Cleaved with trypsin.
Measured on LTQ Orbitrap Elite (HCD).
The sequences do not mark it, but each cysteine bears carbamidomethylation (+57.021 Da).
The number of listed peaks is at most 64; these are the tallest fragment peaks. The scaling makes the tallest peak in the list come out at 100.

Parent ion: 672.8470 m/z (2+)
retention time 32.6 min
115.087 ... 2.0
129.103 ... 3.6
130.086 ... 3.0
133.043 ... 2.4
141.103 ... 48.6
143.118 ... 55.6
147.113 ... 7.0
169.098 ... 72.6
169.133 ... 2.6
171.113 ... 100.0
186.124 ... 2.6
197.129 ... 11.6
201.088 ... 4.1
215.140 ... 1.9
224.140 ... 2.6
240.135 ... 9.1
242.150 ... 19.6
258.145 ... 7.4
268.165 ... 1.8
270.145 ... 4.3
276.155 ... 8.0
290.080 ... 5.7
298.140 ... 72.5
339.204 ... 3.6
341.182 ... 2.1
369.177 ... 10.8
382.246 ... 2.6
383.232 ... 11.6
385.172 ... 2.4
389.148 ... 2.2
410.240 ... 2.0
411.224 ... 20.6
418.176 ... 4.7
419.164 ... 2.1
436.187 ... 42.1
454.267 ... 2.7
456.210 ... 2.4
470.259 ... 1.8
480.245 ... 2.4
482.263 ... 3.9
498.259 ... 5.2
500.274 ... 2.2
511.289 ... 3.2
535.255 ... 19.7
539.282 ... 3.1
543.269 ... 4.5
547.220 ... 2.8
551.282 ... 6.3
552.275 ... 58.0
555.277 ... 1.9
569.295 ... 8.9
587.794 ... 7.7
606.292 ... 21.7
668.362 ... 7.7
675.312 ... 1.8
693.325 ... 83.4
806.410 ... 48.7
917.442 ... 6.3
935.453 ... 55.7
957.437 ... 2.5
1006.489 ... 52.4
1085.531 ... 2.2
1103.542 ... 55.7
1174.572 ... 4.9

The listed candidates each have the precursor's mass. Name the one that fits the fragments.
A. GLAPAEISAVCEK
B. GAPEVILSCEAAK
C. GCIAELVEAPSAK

Select A (GLAPAEISAVCEK). Matched b and y ions stand at 18 for A, 1 for B and 1 for C.

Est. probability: 99%
Fragment assignments:
y1+ 147.113
y2+ 276.155
y3+ 436.187
y4+ 535.255
y5+ 606.292
y6+ 693.325
y7+ 806.410
y8+ 935.453
y9+ 1006.489
y10+ 1103.542
y10++ 552.275
y11+ 1174.572
y11++ 587.794
b2+ 171.113
b3+ 242.150
b4+ 339.204
b5+ 410.240
b6+ 539.282
y1-H2O+ 129.103
y1-NH3+ 130.086
y2-H2O+ 258.145
y3-H2O+ 418.176
y3-NH3+ 419.164
y6-H2O+ 675.312
y8-H2O+ 917.442
y10-H2O+ 1085.531
y10-H2O++ 543.269
b3-H2O+ 224.140
a2+ 143.118
a5+ 382.246
a6+ 511.289
AP-CO internal 141.103
AP internal 169.098
AE internal 201.088
APA internal 240.135
CE internal 290.080
PAE internal 298.140
APAE internal 369.177
VCE internal 389.148
PAEI internal 411.224
PAEIS internal 498.259
PAEISA internal 569.295
Imm-C(cam) 133.043